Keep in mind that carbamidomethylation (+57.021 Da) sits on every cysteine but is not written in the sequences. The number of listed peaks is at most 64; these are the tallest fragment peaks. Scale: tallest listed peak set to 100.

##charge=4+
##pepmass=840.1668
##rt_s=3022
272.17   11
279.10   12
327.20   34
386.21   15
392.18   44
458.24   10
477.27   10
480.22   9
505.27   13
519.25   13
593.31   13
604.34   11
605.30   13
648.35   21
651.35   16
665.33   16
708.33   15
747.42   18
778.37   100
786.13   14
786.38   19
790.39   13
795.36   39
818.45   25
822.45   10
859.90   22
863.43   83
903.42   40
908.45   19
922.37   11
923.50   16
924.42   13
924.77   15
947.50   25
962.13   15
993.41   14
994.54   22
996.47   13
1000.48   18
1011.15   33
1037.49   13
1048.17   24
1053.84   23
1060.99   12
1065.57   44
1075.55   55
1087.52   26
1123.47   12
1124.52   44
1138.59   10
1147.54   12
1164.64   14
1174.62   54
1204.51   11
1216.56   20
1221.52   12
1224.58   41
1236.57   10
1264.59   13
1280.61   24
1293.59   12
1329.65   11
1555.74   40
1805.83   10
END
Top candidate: VVQFLVSHPMVESVSYPELESHPDYELAR
Certainty: very strong, 99%
Chemical formula: C152H229N37O47S; Precursor error: -0.2 ppm; Matched intensity: 41%; Backbone bonds with an ion: 15 of 28; Source protein: O-Acetylhomoserine sulfhydrylase (metY1, Q0KC18); Location: 303-331; Observed mass: 3356.638 Da; Residues the ladder does not order: L5-H8, P9-V11, S13-V14, P17-E18, P23-D24, Y25-R29
Peak assignments: [(651.35, "y5"), (863.43, "y7"), (1000.48, "y8"), (1087.52, "y9"), (1216.56, "y10"), (1329.65, "y11"), (665.33, "y11 2+"), (1555.74, "y13"), (778.37, "y13 2+"), (519.25, "y13 3+"), (859.90, "y14 2+"), (1805.83, "y15"), (903.42, "y15 2+"), (996.47, "y17 2+"), (1060.99, "y18 2+"), (1224.58, "y21 2+"), (962.13, "y25 3+"), (1011.15, "y26 3+"), (1053.84, "y27 3+"), (327.20, "b3")]
Probably co-isolated: YDLIVQEAVYVNPR [z=2] - y2 272.17, b2 279.10, y3 386.21, b3 392.18, b4 505.27, b5 604.34, y5 648.35, y6 747.42, y7 818.45, y8 947.50, y9 1075.55, y10 1174.62

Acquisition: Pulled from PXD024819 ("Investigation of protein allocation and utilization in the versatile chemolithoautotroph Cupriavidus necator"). The sample was prepared from Cupriavidus necator H16. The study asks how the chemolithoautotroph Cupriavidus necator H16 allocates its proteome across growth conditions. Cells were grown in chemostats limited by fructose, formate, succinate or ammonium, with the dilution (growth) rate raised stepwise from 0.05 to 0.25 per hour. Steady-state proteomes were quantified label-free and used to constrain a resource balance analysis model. Sample details: strain: H16 (DSM 428); genome: GCA_000009285.2; material: whole cells; setting: chemostat steady state; medium: minimal medium, ammonium limitation (fructose carbon source); dilution rate: 0.20 per hour. Proteolysis: trypsin. Note that the data were acquired on Q Exactive HF with HCD fragmentation.